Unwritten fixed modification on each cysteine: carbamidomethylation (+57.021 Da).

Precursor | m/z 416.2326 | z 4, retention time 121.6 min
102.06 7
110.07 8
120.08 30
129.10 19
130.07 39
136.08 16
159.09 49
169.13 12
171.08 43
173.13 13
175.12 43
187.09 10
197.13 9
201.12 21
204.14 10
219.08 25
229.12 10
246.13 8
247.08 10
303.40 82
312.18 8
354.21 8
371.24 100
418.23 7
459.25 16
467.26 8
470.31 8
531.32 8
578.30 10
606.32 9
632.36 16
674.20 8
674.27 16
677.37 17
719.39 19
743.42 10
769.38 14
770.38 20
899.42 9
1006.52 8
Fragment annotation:
175.12: y1
371.24: y3
470.31: y4
743.42: y6
578.30: b5
677.37: b6
1006.52: b9
354.21: y3-NH3
102.06: immonium E
136.08: immonium Y
159.09: immonium W
Top hit: KTYGQVLESWVPVR
Certainty: 0.99
Mods: none | Theoretical neutral mass: 1660.8937 Da | Share of listed intensity explained: 35% | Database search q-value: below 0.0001 | Source protein: NADH dehydrogenase [ubiquinone] 1 subunit C2 (ND-B14.5B, Q9VQM2) | Precursor neutral mass: 1660.901 Da | Residues whose order the peaks leave open: K1-Q5, L7-E8, P12-V13

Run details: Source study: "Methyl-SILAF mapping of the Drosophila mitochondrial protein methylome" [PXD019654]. The sample originates from Drosophila melanogaster. The study maps mitochondrial protein methylation in Drosophila larvae using stable isotope labelling of amino acids in flies (methyl-SILAF) on holidic food. These runs appear to test whether folate species contribute methyl groups to proteins: larvae were fed heavy-labelled serine and total lysates were compared with a background run. Enzyme: trypsin. Frag. method: HCD.